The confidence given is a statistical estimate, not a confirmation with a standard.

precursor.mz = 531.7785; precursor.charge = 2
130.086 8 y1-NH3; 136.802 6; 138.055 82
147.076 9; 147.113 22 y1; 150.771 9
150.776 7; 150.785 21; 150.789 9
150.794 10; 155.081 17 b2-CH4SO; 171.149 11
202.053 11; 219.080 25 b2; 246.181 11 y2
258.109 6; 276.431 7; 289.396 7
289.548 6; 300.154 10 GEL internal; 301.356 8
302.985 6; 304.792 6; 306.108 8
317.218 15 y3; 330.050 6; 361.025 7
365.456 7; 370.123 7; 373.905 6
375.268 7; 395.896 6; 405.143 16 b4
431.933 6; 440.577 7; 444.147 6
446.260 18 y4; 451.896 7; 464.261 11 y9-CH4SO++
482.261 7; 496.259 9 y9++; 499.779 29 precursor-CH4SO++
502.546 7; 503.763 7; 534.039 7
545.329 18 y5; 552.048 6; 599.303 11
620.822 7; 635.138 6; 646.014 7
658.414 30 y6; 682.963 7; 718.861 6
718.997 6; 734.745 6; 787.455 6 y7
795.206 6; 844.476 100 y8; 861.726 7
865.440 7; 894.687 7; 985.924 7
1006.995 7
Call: AM[+15.9949]GELVEAVK - 99%
PTMs: oxidation on M2; Calculated mass: 1061.5427 Da; Matched intensity: 44%; Backbone bonds with an ion: 9 of 9; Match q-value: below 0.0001; Protein match: DUF1499 domain-containing protein (CHLRE_11g468750v5, A8JC47); Position in protein: 133-142; Species: Chlamydomonas reinhardtii; Measured neutral mass: 1061.542 Da

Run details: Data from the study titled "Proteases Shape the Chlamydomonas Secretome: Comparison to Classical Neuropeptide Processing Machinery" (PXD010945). The sample is from Chlamydomonas reinhardtii. enzyme=trypsin. Recorded on Orbitrap Fusion.